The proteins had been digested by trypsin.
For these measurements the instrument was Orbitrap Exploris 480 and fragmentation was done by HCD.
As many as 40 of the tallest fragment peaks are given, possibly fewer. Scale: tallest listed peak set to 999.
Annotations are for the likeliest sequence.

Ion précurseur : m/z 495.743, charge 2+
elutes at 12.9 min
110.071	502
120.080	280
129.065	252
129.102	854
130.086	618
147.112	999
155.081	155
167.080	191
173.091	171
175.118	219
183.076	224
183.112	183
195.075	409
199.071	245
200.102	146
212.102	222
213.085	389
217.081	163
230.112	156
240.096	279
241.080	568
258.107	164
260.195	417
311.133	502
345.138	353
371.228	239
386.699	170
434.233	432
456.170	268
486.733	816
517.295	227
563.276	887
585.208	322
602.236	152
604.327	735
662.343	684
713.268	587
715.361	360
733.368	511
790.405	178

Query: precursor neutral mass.
That works out to 989.471 Da: (m/z − 1.00728) × 2.

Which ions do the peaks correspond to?
a2: 173.091
y1: 175.118
b2-18: 183.076
b3-18: 311.133
y7-18(2+): 386.699
y4: 434.233
y5: 563.276
y6: 662.343
y7: 790.405

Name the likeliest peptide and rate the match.
EAQVEATSR
Estimated confidence: 0.99
Other contenders: none

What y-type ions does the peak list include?
y1, y4, y5, y6 and y7.

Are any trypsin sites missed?
The peptide contains none.